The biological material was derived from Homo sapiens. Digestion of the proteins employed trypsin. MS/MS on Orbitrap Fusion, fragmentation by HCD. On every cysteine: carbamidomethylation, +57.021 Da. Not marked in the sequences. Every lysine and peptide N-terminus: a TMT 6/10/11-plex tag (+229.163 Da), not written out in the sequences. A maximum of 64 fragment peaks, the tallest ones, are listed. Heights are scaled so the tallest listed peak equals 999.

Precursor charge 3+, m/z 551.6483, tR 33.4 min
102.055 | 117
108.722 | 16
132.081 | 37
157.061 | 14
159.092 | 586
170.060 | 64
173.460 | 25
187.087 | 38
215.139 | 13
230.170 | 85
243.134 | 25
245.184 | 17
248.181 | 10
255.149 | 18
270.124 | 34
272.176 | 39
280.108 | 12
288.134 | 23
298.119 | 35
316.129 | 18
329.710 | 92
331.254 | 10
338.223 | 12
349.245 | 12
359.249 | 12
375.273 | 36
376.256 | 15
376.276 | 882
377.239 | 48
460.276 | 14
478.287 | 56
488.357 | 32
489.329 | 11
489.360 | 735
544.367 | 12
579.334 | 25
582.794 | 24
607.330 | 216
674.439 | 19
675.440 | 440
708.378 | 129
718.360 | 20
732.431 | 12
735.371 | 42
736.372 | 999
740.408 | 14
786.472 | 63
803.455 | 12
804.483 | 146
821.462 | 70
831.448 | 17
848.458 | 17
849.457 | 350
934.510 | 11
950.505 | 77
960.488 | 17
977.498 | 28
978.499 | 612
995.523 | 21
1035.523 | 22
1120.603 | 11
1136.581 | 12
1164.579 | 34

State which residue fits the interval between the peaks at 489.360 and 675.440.
The two peaks differ by 186.080; this matches tryptophan (W), residue mass 186.079.

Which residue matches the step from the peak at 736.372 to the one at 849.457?
Subtraction gives 113.085, which matches the residue mass of leucine or isoleucine (L/I) (113.084).

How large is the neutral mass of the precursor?
Multiplying (m/z − 1.00728) by 3 gives a neutral mass of 1651.923 Da.

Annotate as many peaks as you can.
376.276 = y1, 489.360 = y2, 245.184 = y2++, 675.440 = y3, 338.223 = y3++, 804.483 = y4, 377.239 = b1, 478.287 = b2, 607.330 = b3, 736.372 = b4, 849.457 = b5, 978.499 = b6, 1164.579 = b7, 359.249 = y1-NH3, 329.710 = y3-NH3++, 786.472 = y4-H2O, 460.276 = b2-H2O, 718.360 = b4-H2O, 831.448 = b5-H2O, 960.488 = b6-H2O, 349.245 = a1, 579.334 = a3, 708.378 = a4, 821.462 = a5, 950.505 = a6, 1136.581 = a7, 215.139 = internal EI-CO, 243.134 = internal EI, 288.134 = internal EW-CO, 298.119 = internal EW-H2O, 316.129 = internal EW, 102.055 = E immonium, 159.092 = W immonium, 230.170 = cleaved tag

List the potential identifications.
#1 FTEEIEWLK (confidence 0.99)

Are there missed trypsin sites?
It has none.

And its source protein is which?
Ropporin-1A (ROPN1, Q9HAT0), residues 113 to 121 (not unique: other genes encoding it, 1).

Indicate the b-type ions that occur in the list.
b1, b2, b3, b4, b5, b6 and b7.

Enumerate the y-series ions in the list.
y1, y2, y3 and y4.